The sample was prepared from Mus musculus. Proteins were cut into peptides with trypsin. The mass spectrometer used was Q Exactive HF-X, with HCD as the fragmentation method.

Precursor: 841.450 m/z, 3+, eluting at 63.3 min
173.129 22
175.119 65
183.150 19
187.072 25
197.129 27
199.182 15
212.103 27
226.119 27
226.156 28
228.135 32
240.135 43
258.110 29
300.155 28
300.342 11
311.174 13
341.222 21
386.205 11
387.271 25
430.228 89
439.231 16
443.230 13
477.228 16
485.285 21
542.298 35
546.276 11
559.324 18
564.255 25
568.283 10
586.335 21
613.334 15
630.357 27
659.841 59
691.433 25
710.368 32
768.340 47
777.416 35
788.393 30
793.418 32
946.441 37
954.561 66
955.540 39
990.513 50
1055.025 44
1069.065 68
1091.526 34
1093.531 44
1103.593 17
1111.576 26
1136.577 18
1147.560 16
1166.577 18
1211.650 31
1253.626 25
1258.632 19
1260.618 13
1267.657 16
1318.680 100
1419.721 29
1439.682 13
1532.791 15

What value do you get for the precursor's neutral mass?
The neutral mass is 2521.328 Da, from (m/z − 1.00728) × 3.

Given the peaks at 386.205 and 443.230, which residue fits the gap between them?
The separation is 57.025, consistent with glycine (G) at residue mass 57.021.

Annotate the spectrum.
175.12 is y1, 387.27 is y3, 559.32 is y5, 630.36 is y6, 777.42 is y7, 1093.53 is y10, 1318.68 is y12, 659.84 is y12++, 1419.72 is y13, 710.37 is y13++, 1532.79 is y14, 1069.07 is y20++, 258.11 is b3, 386.21 is b4, 443.23 is b5, 542.30 is b6, 613.33 is b7, 439.23 is b9++, 990.51 is b10, 1103.59 is b11, 228.14 is internal GVA

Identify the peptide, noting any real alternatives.
AGEKGVAYTLLTPKDSNFAGDLVR (99%)

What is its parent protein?
ATP-dependent RNA helicase DDX42 (Ddx42, Q810A7), residues 592 to 615.

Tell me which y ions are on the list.
y1, y3, y5, y6, y7, y10, y12, y13, y14 and y20.